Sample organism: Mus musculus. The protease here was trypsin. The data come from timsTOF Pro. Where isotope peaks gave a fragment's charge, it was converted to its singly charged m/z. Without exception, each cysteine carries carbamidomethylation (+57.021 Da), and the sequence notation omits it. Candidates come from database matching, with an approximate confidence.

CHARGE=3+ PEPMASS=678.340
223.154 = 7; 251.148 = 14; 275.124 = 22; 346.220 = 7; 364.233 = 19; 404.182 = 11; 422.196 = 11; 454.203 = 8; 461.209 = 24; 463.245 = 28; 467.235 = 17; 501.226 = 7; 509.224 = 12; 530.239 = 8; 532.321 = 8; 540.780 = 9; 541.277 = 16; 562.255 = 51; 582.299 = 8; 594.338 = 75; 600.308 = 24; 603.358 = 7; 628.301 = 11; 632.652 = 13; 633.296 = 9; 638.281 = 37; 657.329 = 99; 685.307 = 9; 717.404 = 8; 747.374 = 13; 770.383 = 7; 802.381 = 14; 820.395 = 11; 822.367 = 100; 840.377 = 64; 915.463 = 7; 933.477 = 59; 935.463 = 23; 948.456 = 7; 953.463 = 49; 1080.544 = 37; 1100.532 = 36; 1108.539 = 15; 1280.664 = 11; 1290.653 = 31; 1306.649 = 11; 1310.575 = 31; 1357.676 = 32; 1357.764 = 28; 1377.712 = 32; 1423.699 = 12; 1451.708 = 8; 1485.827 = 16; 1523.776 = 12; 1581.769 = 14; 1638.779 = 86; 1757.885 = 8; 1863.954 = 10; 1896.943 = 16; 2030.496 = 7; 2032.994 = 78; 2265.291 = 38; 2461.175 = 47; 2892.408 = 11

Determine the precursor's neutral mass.
2031.998 Da. Working: subtract the proton mass 1.00728 from the m/z, then multiply by 3.

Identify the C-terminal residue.
The residue is lysine (K).

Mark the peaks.
275.124 b2; 404.182 b3-H2O; 422.196 b3; 463.245 y5; 467.235 y9++; 509.224 b4; 540.780 y10++; 582.299 y6-H2O; 600.308 y6; 632.652 y17+++; 638.281 b5-H2O; 657.329 y7; 802.381 y8-H2O; 820.395 y8; 822.367 b7-H2O; 840.377 b7; 915.463 y9-H2O; 933.477 y9; 935.463 b8-H2O; 953.463 b8; 1080.544 y10; 1100.532 b9; 1280.664 y12; 1377.712 y13; 2032.994 p

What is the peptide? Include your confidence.
HHFSFPSIFIYGHTASGK
Estimated probability: 99%